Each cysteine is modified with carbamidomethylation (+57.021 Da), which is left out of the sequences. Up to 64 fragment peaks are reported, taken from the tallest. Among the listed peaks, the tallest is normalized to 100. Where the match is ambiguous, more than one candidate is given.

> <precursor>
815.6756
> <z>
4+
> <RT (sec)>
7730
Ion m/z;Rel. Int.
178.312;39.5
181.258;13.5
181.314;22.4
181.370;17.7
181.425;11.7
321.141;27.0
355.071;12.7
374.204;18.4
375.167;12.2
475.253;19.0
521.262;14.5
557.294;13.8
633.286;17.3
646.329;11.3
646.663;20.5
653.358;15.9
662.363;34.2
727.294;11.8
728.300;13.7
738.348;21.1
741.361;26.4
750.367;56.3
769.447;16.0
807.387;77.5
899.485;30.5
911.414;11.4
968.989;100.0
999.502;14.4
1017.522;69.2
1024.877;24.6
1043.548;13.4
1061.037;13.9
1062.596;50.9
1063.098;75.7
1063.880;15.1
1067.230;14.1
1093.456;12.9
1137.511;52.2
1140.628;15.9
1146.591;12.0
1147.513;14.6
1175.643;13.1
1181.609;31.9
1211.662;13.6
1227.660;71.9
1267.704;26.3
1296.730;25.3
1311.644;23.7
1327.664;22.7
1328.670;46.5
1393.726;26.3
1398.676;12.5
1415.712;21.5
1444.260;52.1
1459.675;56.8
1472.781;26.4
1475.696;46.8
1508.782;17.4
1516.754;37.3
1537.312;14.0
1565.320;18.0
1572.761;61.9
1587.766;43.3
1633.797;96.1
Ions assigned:
968.989 y18^2
646.329 y18^3
727.294 z6
911.414 z8 +AI
1137.511 z10 +EP
1017.522 z19^2
1061.037 z20^2 +S
1181.609 z23^2 +ALG
1393.726 z27^2
1043.548 z30^3 +LQT
557.294 b5
374.204 c3 +DLQ
475.253 c4 +T
899.485 c8
1140.628 c11 +ALG
1227.660 c12 +S
1062.596 c21^2
1175.643 c23^2 +EP
1267.704 c25^2 +AI
1444.260 c28^2 +HSE
1472.781 c29^2 +G
1024.877 c30^3 +Q
375.167 z3+H
728.300 z6+H
646.663 y18^3 isotope
1063.098 c21^2 isotope
Rank 1: DLQTVPVEALGSLPPPPAAPREPAIHSEGQW - 90%
Mods: none
Measured neutral mass: 3258.673 Da
Order not shown by the fragments: L2-Q3, P6-E8, A9-G11, P14-R21, E22-P23, A24-I25, H26-E28

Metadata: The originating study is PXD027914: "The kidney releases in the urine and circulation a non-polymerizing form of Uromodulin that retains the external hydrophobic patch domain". The sample is from Homo sapiens. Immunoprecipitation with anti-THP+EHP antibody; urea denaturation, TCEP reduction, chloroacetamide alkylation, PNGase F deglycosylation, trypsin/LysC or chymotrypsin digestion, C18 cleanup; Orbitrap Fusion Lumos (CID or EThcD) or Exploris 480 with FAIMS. Experimental condition: method: Orbitrap Fusion Lumos, chymotrypsin digest, EThcD. The proteins underwent chymotrypsin digestion. The technique used to fragment the peptides was EThcD.